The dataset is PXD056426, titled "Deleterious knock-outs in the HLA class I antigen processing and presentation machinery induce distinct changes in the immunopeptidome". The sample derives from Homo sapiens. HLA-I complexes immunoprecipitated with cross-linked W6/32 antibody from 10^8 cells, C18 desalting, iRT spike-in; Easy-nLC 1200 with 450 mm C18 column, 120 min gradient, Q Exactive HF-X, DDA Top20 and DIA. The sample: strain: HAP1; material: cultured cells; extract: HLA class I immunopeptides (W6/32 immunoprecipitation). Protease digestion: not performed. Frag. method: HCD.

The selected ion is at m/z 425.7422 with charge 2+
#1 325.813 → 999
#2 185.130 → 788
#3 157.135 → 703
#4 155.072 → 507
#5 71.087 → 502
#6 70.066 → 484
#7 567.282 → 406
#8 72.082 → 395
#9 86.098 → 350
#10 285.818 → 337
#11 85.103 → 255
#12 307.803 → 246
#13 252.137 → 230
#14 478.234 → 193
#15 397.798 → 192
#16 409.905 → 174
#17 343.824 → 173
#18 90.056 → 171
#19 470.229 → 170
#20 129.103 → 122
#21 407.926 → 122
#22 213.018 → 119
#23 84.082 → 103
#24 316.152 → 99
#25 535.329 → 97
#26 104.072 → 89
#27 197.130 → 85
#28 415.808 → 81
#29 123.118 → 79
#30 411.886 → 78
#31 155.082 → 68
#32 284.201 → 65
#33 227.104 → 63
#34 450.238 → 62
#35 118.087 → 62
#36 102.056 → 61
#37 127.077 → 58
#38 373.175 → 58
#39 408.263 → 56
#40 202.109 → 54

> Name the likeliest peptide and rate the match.
AIVPPGPEA (99%)

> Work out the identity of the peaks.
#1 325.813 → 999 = none
#2 185.130 → 788 = b2
#3 157.135 → 703 = a2
#4 155.072 → 507 = none
#5 71.087 → 502 = none
#6 70.066 → 484 = P immonium
#7 567.282 → 406 = y6
#8 72.082 → 395 = V immonium
#9 86.098 → 350 = L/I immonium
#10 285.818 → 337 = none
#11 85.103 → 255 = none
#12 307.803 → 246 = none
#13 252.137 → 230 = PPG internal
#14 478.234 → 193 = PPGPE internal
#15 397.798 → 192 = none
#16 409.905 → 174 = none
#17 343.824 → 173 = none
#18 90.056 → 171 = y1
#19 470.229 → 170 = y5
#20 129.103 → 122 = none
#21 407.926 → 122 = none
#22 213.018 → 119 = none
#23 84.082 → 103 = none
#24 316.152 → 99 = y3
#25 535.329 → 97 = b6
#26 104.072 → 89 = none
#27 197.130 → 85 = VP internal
#28 415.808 → 81 = none
#29 123.118 → 79 = none
#30 411.886 → 78 = none
#31 155.082 → 68 = PG internal
#32 284.201 → 65 = b3
#33 227.104 → 63 = PE internal
#34 450.238 → 62 = none
#35 118.087 → 62 = none
#36 102.056 → 61 = E immonium
#37 127.077 → 58 = none
#38 373.175 → 58 = y4
#39 408.263 → 56 = none
#40 202.109 → 54 = none

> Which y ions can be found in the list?
y1, y3, y4, y5 and y6.

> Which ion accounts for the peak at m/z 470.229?
At m/z 470.229: y5, corresponding to the last 5 residues (PGPEA), charge 1+.